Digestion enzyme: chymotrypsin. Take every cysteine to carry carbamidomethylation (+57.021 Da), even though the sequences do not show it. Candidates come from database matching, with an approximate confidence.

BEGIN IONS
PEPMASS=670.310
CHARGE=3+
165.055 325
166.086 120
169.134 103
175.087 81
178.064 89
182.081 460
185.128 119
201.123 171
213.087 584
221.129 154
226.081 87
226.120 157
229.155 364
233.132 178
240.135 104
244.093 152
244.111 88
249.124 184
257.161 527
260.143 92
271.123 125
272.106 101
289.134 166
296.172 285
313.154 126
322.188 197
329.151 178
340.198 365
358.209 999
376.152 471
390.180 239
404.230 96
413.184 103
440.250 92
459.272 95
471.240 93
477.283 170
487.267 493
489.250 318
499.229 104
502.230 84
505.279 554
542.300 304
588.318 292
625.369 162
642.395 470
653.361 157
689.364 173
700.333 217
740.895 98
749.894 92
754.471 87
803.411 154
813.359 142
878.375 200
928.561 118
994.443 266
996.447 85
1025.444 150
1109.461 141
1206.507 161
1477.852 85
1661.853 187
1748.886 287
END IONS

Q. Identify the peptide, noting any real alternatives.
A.
#1 CKTVVTNPDYMKENFY	0.99

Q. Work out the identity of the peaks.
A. y1 +Y at 182.081, y2 +F at 329.151, y5 +KEN at 700.333, y7 +YM at 994.443, y8 +D at 1109.461, y9 +P at 1206.507, b2 +CK at 289.134, b3 +T at 390.180, b4 +V at 489.250, b5 +V at 588.318, b6 +T at 689.364, b7 +N at 803.411, y6-H2O at 813.359, b2-H2O at 271.123, b2-NH3 at 272.106, b4-H2O at 471.240, internal PDY at 376.152

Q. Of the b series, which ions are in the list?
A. b2, b3, b4, b5, b6 and b7.

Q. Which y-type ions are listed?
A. y1, y2, y5, y7, y8 and y9.

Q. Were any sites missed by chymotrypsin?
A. The number of missed sites is 2: after Y10 and F15.